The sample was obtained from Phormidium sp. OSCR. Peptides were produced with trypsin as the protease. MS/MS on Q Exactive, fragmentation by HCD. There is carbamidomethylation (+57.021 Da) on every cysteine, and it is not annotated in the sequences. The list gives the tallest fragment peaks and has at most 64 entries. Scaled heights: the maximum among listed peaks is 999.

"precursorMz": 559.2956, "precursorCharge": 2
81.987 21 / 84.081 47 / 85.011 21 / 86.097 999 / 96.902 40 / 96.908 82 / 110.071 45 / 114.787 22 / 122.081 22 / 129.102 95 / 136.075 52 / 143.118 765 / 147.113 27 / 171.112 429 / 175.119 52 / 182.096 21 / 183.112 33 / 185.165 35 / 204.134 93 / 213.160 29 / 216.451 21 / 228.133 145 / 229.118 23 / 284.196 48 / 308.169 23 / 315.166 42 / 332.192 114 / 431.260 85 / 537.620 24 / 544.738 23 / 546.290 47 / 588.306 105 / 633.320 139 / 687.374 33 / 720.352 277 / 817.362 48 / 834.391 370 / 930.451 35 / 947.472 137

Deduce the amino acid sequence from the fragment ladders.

For the precursor at m/z 559.2956 in charge state 2+, the neutral mass is 1116.577 Da.

From a start of water plus a proton (19.018), the y ions read from the C-terminal end:
y1 147.113: +128.095 = K
y2 204.134: +57.021 = G
y3 332.192: +128.058 = Q
y4 431.260: +99.068 = V
y5 546.290: +115.030 = D
y6 633.320: +87.030 = S
y7 720.352: +87.032 = S
y8 834.391: +114.039 = N
y9 947.472: +113.081 = L/I
From the final y ion to the whole peptide (MH+): 170.11 = a gap that fits A + V, or G + L/I (order open)

b ladder, read from the N-terminal end, beginning with a proton (1.007):
b2 171.112: +170.105 = a gap that fits A + V, or G + L/I (order open)
b3 284.196: +113.084 = L/I

So far the sequence reads <170.105>LNSSDVQGK, with masses in place of the unread parts. L is written for L/I.

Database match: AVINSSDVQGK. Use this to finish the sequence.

- AV: calculated 170.106, observed 170.105
Whole peptide: calculated 1116.578 Da, measured 1116.577.

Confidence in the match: high
Peak annotations:
84.081: immonium K-NH3
86.097: immonium L/I
129.102: y_1-H2O+
143.118: a_2+
147.113: y_1+
171.112: b_2+
185.165: internal VI-CO
204.134: y_2+
213.160: internal VI
228.133: internal IN
284.196: b_3+
315.166: y_3-NH3+
332.192: y_3+
431.260: y_4+
546.290: y_5+
633.320: y_6+
720.352: y_7+
817.362: y_8-NH3+
834.391: y_8+
930.451: y_9-NH3+
947.472: y_9+